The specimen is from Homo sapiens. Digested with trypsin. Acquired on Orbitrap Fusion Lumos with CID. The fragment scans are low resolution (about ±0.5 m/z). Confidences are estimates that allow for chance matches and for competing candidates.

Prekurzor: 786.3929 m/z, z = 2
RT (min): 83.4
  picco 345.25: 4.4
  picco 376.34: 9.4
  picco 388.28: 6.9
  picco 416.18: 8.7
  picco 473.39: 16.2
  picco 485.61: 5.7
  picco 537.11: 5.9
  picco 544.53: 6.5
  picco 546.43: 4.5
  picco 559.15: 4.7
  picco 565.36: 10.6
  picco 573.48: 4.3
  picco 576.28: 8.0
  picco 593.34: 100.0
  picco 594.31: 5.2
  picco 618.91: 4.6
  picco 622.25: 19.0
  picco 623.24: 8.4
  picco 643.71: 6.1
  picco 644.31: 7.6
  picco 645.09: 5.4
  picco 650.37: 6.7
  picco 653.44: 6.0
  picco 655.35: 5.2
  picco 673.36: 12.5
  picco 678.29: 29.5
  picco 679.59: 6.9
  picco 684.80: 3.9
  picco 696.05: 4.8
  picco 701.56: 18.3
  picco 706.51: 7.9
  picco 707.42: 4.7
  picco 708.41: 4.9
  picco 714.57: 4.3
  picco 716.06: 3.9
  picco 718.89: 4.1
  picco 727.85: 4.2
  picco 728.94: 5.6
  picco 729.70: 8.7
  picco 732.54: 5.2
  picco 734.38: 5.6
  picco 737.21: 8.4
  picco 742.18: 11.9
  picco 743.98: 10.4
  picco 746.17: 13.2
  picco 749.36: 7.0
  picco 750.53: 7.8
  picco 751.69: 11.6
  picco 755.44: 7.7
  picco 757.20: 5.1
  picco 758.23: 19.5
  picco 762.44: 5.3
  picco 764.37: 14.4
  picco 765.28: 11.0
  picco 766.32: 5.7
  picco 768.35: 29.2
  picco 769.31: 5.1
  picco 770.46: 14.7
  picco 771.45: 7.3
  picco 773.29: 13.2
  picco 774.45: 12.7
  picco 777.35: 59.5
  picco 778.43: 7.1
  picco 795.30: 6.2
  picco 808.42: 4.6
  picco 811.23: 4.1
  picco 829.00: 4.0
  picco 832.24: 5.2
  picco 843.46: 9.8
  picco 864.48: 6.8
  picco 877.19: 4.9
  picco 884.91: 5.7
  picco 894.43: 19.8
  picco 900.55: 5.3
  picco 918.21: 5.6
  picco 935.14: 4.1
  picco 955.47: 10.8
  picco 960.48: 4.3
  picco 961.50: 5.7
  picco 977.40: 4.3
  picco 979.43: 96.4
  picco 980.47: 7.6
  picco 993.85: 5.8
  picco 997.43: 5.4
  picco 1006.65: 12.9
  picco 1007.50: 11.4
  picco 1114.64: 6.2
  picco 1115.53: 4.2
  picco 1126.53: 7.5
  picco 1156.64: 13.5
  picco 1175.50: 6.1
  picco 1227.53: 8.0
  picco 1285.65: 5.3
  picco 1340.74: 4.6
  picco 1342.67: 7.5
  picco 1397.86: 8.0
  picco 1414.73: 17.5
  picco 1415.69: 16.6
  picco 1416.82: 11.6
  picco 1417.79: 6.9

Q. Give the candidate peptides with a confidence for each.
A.
#1 [TMT6plex]-GEC[Methylthio]IVSDFTIGR (99%)

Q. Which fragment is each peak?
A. 593.34: y_5 | 979.43: b_7 | 678.29: b_4 | 894.43: y_8 | 1156.64: y_10 | 1007.50: y_9 | 416.18: b_2 | 576.28: y_5-NH3 | 1227.53: b_9 | 980.47: b_7 13C | 1126.53: b_8 | 749.36: a_5 | 388.28: a_2 | 864.48: b_6 | 650.37: a_4 | 795.30: y_7 | 537.11: a_3 | 961.50: b_7-H2O | 1285.65: y_11 | 594.31: y_5 13C | 708.41: y_6 | 1340.74: b_10 | 345.25: y_3

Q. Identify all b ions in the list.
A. b2, b4, b6, b7, b8, b9 and b10.